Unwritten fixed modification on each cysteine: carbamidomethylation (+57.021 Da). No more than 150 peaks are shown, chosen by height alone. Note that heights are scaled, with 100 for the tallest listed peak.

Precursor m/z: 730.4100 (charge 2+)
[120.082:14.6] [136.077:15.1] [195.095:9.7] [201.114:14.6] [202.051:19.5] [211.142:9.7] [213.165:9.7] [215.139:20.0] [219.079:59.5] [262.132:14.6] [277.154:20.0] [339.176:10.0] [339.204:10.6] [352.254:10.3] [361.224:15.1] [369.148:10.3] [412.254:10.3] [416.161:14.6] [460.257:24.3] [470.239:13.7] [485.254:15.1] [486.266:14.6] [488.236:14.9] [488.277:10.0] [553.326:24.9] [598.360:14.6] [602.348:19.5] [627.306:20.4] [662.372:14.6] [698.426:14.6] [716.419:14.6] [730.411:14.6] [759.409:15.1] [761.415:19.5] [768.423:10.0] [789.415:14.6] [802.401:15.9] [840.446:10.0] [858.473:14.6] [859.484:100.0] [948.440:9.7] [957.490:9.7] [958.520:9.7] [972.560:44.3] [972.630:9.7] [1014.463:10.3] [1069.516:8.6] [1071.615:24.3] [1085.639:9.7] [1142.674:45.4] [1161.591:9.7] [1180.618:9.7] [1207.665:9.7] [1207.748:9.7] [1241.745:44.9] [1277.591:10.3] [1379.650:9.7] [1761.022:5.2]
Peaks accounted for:
  602.35 y(5)
  859.48 y(8) +GSL
  972.56 y(9) +L
  1142.67 y(11) +GL
  1241.75 y(12) +V
  219.08 b(2) +AM[+15.9949]
  858.47 b(9)
  470.24 b(5)-H2O
  730.41 prec++
Likeliest peptide: AM[+15.9949]VGLLGSLVQLDK - 90%
Molecular formula: C64H114N16O20S; Calculated mass: 1458.8116 Da; Precursor error: -4.2 ppm; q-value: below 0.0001; Precursor neutral mass: 1458.805 Da

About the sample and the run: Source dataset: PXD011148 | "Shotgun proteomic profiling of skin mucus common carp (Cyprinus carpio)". The sample was obtained from Cyprinus carpio. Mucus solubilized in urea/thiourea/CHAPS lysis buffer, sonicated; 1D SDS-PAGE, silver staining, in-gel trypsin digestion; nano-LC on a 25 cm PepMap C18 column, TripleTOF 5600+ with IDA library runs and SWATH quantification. The sample: material: skin mucus; treatment: Ichthyophthirius multifiliis exposure by cohabitation; time: 1 day post-exposure; group: exposed 1 day. Cleavage enzyme: trypsin. Instrument: TripleTOF 5600.